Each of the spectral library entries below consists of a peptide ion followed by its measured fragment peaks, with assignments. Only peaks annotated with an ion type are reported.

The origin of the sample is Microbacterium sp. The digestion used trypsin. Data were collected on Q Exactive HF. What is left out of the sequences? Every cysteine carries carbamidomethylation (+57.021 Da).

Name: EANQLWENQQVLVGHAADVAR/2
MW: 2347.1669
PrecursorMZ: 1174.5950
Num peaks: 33
175.119 27 y1
183.076 7 b2-H2O
243.109 32 int. NQ
246.156 7 y2
297.119 20 b3-H2O
314.145 18 int. ANQ
315.131 5 b3
345.226 53 y3
425.179 18 b4-H2O
427.231 5 int. ANQL
443.188 19 b4
460.250 6 y4
528.280 7 a5
531.291 8 y5
538.262 22 b5-H2O
539.252 5 b5-NH3
556.276 28 b5
602.323 25 y6
724.343 7 b6-H2O
739.382 20 y7
796.408 100 y8
895.472 47 y9
1008.560 54 y10
1107.621 26 y11
1235.687 21 y12
1323.603 6 b11-NH3
1324.606 7 b11-NH3 M+1
1363.740 7 y13
1477.788 23 y14
1478.786 39 y14 M+1
1589.792 6 y15-NH3
1606.828 19 y15
1792.918 15 y16
Estimated confidence: very strong, 99%

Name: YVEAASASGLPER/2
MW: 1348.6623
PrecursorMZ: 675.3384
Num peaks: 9
136.075 80 immonium Y
175.119 40 y1
235.143 100 a2
263.139 22 b2
658.343 46 y6
816.425 44 y8
887.457 42 y9
958.491 47 y10
1087.536 58 y11
Estimated confidence: very strong, 99%

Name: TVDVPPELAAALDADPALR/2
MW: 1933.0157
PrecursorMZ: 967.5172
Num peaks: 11
173.128 25 a2
175.119 21 y1
201.123 15 b2
316.150 70 b3
456.293 100 y4
757.390 14 y7
760.412 15 y15++
941.493 14 y9
1083.580 18 y11
1422.745 21 y14
1519.800 99 y15
Estimated confidence: very strong, 99%